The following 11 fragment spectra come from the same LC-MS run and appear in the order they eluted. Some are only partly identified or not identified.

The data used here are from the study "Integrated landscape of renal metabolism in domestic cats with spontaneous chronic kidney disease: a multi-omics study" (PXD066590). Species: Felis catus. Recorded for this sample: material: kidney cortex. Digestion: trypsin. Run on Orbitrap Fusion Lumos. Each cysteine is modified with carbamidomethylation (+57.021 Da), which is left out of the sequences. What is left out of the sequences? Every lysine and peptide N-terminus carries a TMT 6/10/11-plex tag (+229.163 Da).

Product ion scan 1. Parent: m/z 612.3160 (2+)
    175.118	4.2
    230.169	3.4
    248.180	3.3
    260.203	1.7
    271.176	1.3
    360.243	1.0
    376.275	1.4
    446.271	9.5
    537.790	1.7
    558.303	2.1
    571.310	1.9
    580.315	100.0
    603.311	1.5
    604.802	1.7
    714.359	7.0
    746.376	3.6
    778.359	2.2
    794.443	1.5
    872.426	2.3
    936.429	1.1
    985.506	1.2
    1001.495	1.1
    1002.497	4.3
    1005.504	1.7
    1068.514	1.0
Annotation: 175.118: y1; 230.169: whole tag; 271.176: y2-NH3; 360.243: a2; 446.271: y4; 580.315: precursor-CH4SO++; 603.311: precursor-H2O++; 714.359: b5-CH4SO; 778.359: b5; 872.426: b7-CH4SO; 936.429: b7
Putative peptide: GTM(+15.99)QDGTIR (0.90)
Precursor error: -0.4 ppm
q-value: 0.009
Species: Felis catus

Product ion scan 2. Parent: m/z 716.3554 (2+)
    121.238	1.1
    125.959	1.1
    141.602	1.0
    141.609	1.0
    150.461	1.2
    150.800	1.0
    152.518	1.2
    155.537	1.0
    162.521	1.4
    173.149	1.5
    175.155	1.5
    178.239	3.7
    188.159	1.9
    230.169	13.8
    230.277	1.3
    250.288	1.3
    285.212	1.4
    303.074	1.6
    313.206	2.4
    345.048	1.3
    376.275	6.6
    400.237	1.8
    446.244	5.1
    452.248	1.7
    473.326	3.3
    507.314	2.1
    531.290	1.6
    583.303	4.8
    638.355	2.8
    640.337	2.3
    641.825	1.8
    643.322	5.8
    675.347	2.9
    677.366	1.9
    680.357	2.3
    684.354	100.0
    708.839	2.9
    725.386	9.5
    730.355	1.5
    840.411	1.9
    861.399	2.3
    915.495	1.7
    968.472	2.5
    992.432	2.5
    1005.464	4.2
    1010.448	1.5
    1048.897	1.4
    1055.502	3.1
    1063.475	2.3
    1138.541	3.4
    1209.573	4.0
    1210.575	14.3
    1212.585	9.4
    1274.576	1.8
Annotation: 230.169: whole tag; 376.275: y1; 400.237: b2-CH4SO; 507.314: y2; 638.355: y3; 643.322: b4-CH4SO; 684.354: precursor-CH4SO++; 725.386: y4; 730.355: b5-CH4SO; 840.411: y5; 861.399: b6-CH4SO; 968.472: y6; 992.432: b7-CH4SO; 1055.502: y7
Putative peptide: M(+15.99)SQDSMMK (0.90)
Precursor error: -0.8 ppm
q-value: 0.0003

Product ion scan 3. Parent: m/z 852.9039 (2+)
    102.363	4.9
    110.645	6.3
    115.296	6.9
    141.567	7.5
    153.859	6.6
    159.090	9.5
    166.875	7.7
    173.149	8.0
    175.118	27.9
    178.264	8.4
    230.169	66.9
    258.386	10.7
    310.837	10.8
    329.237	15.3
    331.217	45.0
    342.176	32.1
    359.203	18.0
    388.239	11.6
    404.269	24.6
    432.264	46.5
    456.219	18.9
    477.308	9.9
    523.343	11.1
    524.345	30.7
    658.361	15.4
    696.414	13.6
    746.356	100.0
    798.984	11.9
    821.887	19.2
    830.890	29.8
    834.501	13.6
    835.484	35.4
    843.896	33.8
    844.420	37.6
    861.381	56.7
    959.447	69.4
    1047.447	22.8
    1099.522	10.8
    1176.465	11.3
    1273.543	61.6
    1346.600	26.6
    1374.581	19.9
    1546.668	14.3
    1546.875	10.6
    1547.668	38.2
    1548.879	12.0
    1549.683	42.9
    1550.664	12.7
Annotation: 159.090: Imm-W; 175.118: y1; 230.169: whole tag; 331.217: b1; 342.176: y3-NH3; 359.203: y3; 404.269: a2; 432.264: b2; 456.219: y4-NH3; 658.361: b4; 746.356: y6; 843.896: precursor-H2O++; 844.420: b6; 861.381: y7; 959.447: b7; 1047.447: y9; 1273.543: y11; 1346.600: b10; 1374.581: y12
Putative peptide: TTPEADDWSNPSR (0.99)
Precursor error: -1.3 ppm
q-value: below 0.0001
Species: Felis catus

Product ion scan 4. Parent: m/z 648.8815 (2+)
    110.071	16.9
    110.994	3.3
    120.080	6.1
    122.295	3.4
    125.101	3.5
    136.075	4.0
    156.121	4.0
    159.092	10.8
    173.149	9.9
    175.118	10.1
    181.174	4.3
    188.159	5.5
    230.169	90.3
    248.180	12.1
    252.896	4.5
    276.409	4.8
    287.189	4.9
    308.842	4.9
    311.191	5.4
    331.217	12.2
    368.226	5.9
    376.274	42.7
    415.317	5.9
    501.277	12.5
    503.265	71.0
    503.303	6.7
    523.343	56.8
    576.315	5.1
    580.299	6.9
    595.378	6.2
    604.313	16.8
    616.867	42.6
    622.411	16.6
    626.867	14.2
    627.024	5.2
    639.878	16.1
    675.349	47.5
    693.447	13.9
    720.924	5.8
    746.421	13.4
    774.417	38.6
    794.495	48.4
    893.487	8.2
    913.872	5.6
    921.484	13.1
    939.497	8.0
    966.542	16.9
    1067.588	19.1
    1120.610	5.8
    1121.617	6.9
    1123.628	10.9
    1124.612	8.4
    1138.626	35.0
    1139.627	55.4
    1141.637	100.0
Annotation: 120.080: Imm-F; 230.169: whole tag; 331.217: b1; 376.274: y1; 503.265: b3; 523.343: y2; 576.315: a4; 604.313: b4; 622.411: y3; 639.878: precursor-H2O++; 675.349: b5; 693.447: y4; 746.421: a6; 774.417: b6; 794.495: y5; 893.487: a7; 921.484: b7; 966.542: y7
Putative peptide: TGDTAVFK (0.99)
Precursor error: -0.5 ppm
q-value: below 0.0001
Species: Felis catus

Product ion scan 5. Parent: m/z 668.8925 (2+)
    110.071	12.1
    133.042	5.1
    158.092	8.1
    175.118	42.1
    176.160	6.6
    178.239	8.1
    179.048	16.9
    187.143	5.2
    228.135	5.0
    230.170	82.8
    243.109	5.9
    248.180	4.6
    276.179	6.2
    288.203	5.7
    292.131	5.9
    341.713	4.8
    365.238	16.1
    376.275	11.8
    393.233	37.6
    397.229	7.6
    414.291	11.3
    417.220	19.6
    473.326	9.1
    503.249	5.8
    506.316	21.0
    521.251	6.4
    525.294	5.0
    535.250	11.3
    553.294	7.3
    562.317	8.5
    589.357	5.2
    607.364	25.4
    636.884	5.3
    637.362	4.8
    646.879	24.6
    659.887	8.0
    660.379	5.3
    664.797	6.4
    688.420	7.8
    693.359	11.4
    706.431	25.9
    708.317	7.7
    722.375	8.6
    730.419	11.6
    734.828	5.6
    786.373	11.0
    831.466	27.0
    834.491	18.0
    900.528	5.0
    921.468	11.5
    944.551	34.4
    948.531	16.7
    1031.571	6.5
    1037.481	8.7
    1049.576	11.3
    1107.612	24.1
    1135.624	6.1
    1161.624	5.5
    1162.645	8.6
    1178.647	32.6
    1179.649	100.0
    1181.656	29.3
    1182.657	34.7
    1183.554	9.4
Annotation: 158.092: y1-NH3; 175.118: y1; 230.170: whole tag; 288.203: y2; 365.238: a1; 393.233: b1; 506.316: b2; 589.357: b3-H2O; 607.364: b3; 659.887: precursor-H2O++; 660.379: precursor-NH3++; 688.420: b4-H2O; 706.431: b4; 730.419: y6; 831.466: y7; 834.491: b5; 944.551: y8; 948.531: b6; 1031.571: b7-H2O; 1049.576: b7
Putative peptide: YLTVQNTIR (0.99)
Precursor error: -0.7 ppm
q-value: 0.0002
Species: Felis catus

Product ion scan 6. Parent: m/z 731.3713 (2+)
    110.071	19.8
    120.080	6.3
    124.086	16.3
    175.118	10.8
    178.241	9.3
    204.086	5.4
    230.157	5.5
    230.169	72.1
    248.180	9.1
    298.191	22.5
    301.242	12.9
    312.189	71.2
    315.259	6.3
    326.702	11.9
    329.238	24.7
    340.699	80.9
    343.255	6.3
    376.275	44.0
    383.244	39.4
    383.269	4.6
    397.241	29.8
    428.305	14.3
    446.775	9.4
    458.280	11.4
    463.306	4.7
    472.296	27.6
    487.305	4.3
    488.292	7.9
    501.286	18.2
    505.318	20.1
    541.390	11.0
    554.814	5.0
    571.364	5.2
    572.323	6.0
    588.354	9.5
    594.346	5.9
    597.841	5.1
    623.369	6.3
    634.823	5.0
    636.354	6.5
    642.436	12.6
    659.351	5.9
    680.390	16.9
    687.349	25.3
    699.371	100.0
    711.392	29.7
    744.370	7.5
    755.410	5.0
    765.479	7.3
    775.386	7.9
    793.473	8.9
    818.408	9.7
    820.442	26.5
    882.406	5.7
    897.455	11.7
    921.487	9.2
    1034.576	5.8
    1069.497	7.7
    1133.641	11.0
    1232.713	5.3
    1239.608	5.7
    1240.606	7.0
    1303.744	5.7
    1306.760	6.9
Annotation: 175.118: y1; 230.169: whole tag; 301.242: a1; 329.238: b1; 501.286: b3; 572.323: b4; 659.351: a5; 687.349: b5; 699.371: precursor-CH4SO++; 711.392: y6-CH4SO; 744.370: b6; 775.386: y6; 897.455: y8-CH4SO; 1069.497: y10-CH4SO
Putative peptide: VGDADGPLM(+15.99)WR (0.90)
Precursor error: -0.3 ppm
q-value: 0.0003
Species: Felis catus

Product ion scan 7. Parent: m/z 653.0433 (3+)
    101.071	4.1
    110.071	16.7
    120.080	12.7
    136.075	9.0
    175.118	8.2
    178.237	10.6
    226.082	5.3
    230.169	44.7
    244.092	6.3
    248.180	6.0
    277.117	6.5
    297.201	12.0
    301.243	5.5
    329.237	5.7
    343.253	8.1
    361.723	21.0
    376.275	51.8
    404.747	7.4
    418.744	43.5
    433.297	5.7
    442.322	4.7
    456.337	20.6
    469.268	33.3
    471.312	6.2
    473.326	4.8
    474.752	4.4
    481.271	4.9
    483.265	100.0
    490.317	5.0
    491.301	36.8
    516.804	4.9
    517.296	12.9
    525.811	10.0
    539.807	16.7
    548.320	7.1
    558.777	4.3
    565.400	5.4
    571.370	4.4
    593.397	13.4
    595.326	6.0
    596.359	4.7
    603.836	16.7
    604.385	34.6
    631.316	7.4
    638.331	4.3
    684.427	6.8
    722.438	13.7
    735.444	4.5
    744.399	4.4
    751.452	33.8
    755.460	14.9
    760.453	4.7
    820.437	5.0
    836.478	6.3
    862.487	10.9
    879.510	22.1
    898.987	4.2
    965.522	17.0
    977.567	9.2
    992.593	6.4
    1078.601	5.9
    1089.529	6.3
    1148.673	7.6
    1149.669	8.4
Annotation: 101.071: Imm-Q; 110.071: Imm-H; 120.080: Imm-F; 226.082: internal EN-H2O; 230.169: whole tag; 244.092: internal EN; 297.201: b3++; 343.253: b1; 361.723: b4++; 376.275: y1; 418.744: b5++; 456.337: b2; 474.752: b6-NH3++; 483.265: b6++; 491.301: y2; 539.807: b7++; 565.400: a3; 593.397: b3; 595.326: b8-NH3++; 603.836: b8++; 604.385: y3; 722.438: b4; 751.452: y4; 836.478: b5; 862.487: y5-NH3; 879.510: y5; 965.522: b6; 992.593: y6; 1078.601: b7
Putative peptide: LLHENEIQFLDK (0.99)
Precursor error: -0.3 ppm
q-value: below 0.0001
Species: Felis catus

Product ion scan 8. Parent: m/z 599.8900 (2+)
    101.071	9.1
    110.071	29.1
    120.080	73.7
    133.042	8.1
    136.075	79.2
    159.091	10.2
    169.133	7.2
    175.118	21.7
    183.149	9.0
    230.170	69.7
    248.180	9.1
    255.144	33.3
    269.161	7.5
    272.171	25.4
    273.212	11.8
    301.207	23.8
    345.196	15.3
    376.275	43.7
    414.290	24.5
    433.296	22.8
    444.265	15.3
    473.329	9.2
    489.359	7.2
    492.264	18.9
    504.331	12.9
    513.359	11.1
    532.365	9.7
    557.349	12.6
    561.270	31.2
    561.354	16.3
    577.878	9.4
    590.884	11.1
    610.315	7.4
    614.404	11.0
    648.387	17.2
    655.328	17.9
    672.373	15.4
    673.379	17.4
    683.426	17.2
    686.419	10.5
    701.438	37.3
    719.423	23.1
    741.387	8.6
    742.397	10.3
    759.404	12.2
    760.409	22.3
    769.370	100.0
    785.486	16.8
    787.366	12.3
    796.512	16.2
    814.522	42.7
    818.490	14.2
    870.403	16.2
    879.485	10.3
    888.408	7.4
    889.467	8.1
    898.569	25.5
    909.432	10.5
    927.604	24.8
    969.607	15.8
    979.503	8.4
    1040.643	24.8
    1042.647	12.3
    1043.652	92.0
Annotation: 175.118: y1; 230.170: whole tag; 255.144: y2-NH3; 272.171: y2; 414.290: b2; 513.359: b3; 590.884: precursor-H2O++; 614.404: b4; 683.426: b5-H2O; 686.419: y6; 701.438: b5; 785.486: y7; 796.512: b6-H2O; 814.522: b6; 927.604: b7
Putative peptide: LAVTSLIPR (0.55) / ALVTSLIPR (0.40)

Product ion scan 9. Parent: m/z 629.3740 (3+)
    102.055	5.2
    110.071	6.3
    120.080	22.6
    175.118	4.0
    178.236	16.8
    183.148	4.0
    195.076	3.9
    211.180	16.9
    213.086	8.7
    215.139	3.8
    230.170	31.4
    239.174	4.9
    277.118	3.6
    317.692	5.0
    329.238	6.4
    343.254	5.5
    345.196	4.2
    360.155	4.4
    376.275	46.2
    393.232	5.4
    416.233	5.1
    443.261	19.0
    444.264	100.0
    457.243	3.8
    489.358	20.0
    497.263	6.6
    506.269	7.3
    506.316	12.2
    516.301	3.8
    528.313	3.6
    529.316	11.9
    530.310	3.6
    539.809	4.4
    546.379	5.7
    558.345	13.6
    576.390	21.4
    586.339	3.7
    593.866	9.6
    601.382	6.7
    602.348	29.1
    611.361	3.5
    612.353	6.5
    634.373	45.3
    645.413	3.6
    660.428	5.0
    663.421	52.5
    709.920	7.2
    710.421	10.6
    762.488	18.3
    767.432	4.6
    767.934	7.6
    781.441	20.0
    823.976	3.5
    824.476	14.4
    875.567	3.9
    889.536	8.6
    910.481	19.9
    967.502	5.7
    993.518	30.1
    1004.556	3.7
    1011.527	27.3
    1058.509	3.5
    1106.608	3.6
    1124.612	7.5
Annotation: 102.055: Imm-E; 120.080: Imm-F; 215.139: internal TL; 230.170: whole tag; 277.118: internal FE; 376.275: y1; 393.232: b1; 489.358: y2; 506.316: b2; 576.390: y3; 634.373: b3; 645.413: y4-H2O; 663.421: y4; 762.488: y5; 781.441: b4; 875.567: y6; 910.481: b5; 993.518: b6-H2O; 1011.527: b6; 1106.608: b7-H2O; 1124.612: b7
Putative peptide: YIQFETLVSSIK (0.99)
Precursor error: +1.9 ppm
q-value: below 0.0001
Species: Felis catus

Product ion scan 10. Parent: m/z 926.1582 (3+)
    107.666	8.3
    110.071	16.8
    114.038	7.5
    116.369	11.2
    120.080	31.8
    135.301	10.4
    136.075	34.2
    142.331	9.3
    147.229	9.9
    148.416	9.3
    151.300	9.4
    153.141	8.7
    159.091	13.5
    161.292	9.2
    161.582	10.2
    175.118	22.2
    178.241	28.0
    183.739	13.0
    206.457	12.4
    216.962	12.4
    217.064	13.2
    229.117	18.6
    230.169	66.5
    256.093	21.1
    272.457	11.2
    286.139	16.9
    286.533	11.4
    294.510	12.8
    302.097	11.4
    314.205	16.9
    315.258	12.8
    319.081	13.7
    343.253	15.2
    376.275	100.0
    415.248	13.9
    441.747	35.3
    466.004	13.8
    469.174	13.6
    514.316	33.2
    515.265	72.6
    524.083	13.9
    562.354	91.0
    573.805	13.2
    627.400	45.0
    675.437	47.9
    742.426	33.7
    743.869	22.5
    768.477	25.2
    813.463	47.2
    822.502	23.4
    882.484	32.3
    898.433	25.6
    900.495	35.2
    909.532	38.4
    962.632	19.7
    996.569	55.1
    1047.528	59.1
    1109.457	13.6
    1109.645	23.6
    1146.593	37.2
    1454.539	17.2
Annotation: 120.080: Imm-F; 136.075: Imm-Y; 159.091: Imm-W; 229.117: internal ID; 230.169: whole tag; 286.139: internal VEG; 376.275: y1; 415.248: b2; 514.316: b3; 562.354: y2; 627.400: b4; 675.437: y3; 742.426: b5; 813.463: b6; 822.502: y4; 882.484: b7-H2O; 900.495: b7; 909.532: y5; 996.569: y6; 1047.528: b8; 1109.645: y7; 1146.593: b9
Putative peptide: GQVIDASM(+15.99)VEGTAYLSSFLWK (0.99)
Precursor error: -1.1 ppm
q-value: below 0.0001
Species: Felis catus

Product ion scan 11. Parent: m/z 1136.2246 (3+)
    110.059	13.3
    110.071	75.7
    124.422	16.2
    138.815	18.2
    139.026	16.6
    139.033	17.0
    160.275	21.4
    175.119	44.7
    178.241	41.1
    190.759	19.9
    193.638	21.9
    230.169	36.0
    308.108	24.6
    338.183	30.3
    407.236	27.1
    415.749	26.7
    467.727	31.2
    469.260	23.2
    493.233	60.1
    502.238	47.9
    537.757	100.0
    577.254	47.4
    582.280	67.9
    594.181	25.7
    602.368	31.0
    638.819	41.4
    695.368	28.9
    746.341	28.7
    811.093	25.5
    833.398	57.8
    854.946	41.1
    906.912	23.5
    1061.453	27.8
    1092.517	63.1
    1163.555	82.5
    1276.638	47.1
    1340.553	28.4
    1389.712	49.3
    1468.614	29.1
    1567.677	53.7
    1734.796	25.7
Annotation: 110.071: Imm-H; 175.119: y1; 230.169: whole tag; 338.183: internal ISH; 577.254: y5; 833.398: b5; 854.946: b14-H2O++; 1092.517: b8; 1163.555: b9; 1276.638: b10; 1340.553: y12; 1389.712: b11; 1468.614: y13; 1567.677: y14
Putative peptide: LTCNDTSAALLISHIVQSEIGDFDEASDR (0.90)
Precursor error: -1.2 ppm
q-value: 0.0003
Species: Felis catus